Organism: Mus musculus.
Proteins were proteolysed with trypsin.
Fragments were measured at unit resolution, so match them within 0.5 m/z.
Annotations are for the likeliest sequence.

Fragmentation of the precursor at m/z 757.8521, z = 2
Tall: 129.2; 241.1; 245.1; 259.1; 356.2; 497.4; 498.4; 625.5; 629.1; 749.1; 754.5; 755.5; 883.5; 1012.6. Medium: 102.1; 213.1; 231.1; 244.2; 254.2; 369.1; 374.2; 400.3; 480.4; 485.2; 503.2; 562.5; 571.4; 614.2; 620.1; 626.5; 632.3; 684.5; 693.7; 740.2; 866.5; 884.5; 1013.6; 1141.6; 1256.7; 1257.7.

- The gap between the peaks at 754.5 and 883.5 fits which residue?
  Between the peaks lies a gap of 129.0, matching glutamate (E), for which the residue mass is 129.0.

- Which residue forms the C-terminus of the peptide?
  Lysine (K).

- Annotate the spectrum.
  y2 (244.2) | y3 (400.3) | y4 (497.4) | y5 (625.5) | y6 (754.5) | y7 (883.5) | y8 (1012.6) | y9 (1141.6) | y9++ (571.4) | y10 (1256.7) | y10++ (629.1) | y11++ (693.7) | b2 (259.1) | b3 (374.2) | b4 (503.2) | b5 (632.3) | y1-H2O (129.2) | y4-NH3 (480.4) | y7-NH3 (866.5) | y9-H2O++ (562.5) | y10-H2O++ (620.1) | y11-H2O++ (684.5) | b2-H2O (241.1) | b3-H2O (356.2) | b4-H2O (485.2) | b5-H2O (614.2) | a1 (102.1) | a2 (231.1) | p-H2O++ (749.1) | y4 iso1 (498.4) | y5 iso1 (626.5) | y6 iso1 (755.5) | y7 iso1 (884.5) | y8 iso1 (1013.6) | y10 iso1 (1257.7)

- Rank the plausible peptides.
  EEDEEEEKPRPK (confidence 99%)

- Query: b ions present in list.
  b2, b3, b4 and b5.

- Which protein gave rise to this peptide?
  Troponin T, fast skeletal muscle (Tnnt3, Q9QZ47), residues 45 to 56.

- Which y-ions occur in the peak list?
  y2, y3, y4, y5, y6, y7, y8, y9, y10 and y11.